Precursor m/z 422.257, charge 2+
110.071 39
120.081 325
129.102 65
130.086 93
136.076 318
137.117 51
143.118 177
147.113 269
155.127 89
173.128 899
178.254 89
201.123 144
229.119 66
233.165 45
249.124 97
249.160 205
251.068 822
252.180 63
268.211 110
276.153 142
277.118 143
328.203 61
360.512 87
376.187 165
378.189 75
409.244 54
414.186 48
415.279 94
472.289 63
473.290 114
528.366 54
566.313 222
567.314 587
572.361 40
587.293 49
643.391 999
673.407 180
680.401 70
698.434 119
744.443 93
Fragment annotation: y1 +K[Label:13C(6)15N(2)] = 155.13, y2 +I = 268.21, y3 +F = 415.28, y4 +I = 528.37, y5 +D = 643.39, b2 +SL = 201.12, y1-H2O = 137.12, a2 = 173.13, internal-DIF = 376.19, imm(F) = 120.08
Peptide: SLDIFIK[Label:13C(6)15N(2)]
Probability correct: 0.99
Elemental formula: C34[13C]6H66N6[15N]2O11
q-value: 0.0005
Protein's organism: Homo sapiens
Measured neutral mass: 842.499 Da

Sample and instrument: The sample was obtained from Homo sapiens. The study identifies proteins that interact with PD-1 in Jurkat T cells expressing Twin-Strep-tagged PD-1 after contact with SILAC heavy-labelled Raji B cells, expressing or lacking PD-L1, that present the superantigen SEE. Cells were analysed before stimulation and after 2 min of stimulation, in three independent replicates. Experimental condition: strain: Jurkat T cells with heavy-labelled Raji B cells; material: PD-1-OST affinity-purified complexes from cell lysate; extract: Strep-Tactin affinity purification. The enzyme used for digestion was trypsin. The mass spectrometer used for acquisition was Orbitrap Fusion Lumos. The software merged each recognised isotope cluster into one peak at charge 1.